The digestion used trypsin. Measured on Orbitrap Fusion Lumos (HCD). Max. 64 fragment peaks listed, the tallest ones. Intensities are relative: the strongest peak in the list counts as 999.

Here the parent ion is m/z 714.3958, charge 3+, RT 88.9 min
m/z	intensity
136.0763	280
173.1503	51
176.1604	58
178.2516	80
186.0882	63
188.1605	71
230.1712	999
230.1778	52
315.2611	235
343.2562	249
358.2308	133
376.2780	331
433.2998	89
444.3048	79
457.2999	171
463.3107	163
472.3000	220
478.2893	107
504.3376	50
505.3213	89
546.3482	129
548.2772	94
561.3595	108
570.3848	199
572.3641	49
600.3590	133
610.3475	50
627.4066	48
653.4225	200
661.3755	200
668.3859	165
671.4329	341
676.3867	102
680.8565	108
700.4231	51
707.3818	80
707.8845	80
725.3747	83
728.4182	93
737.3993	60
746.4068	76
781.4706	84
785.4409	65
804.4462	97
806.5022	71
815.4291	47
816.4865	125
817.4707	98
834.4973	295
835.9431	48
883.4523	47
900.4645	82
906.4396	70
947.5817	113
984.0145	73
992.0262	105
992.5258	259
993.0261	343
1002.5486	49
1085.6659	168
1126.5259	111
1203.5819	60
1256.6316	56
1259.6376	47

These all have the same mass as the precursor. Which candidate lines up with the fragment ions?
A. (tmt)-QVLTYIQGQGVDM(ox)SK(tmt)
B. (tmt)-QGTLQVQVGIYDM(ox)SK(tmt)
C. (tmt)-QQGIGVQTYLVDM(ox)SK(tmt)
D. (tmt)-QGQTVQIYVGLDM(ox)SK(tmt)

Choose A, (tmt)-QVLTYIQGQGVDM(ox)SK(tmt). Counting the matched b and y ions gives 10 for A, 5 for B, 5 for C and 5 for D.

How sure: 0.99
Ion assignments: y1 (376.2780), y2 (463.3107), y3 (610.3475), y4 (725.3747), b1 (358.2308), b2 (457.2999), b3 (570.3848), b4 (671.4329), b5 (834.4973), b6 (947.5817), y3-CH4SO (546.3482), y4-CH4SO (661.3755), y8-CH4SO (1002.5486), b4-H2O (653.4225), b5-H2O (816.4865), b5-NH3 (817.4707), a5 (806.5022), imm. Y (136.0763), intact tag (230.1712)